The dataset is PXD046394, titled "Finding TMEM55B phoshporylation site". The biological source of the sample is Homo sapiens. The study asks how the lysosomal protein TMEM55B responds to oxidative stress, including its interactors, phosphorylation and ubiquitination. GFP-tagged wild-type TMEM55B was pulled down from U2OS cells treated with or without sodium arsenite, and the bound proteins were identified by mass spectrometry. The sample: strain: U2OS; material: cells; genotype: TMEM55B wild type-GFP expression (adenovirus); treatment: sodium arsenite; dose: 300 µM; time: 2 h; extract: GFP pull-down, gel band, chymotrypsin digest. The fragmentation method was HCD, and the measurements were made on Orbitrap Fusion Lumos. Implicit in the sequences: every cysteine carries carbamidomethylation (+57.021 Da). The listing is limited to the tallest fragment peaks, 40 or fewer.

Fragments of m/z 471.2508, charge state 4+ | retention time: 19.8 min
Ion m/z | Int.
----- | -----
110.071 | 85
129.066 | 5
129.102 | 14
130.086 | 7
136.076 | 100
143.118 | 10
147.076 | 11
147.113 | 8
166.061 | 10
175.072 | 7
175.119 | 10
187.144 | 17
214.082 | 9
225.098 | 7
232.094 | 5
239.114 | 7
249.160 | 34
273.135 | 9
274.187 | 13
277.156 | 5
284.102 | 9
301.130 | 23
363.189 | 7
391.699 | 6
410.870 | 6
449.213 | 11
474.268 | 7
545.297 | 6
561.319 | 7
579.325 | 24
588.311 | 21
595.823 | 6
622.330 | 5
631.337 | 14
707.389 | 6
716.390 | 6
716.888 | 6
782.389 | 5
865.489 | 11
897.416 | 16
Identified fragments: 110.071: imm(H), 129.102: y1-H2O, 130.086: y1-NH3, 136.076: imm(Y), 147.076: internal-SS-CO, 147.113: y1, 175.072: internal-SS, 214.082: internal-SSG-H2O, 225.098: internal-SH, 232.094: internal-SSG, 239.114: internal-TH, 249.160: a2, 277.156: b2, 545.297: y10++, 561.319: y5-H2O, 579.325: y5, 595.823: y11++, 622.330: y12-H2O++, 631.337: y12++, 707.389: y14-H2O++, 716.390: y14++, 716.888: y14++ isotope, 865.489: y8
Best hit: YLSSGIATSHSAKPPTHK
How sure: very likely, 90%
Mods: none | Molecular formula: C83H132N24O26 | Calculated mass: 1880.9745 Da | Error: -0.2 ppm | Cleavages seen: 8 of 17 | Protein match: StAR-related lipid transfer protein 3 (STARD3, Q14849) | Taxon: Homo sapiens | Observed mass: 1880.974 Da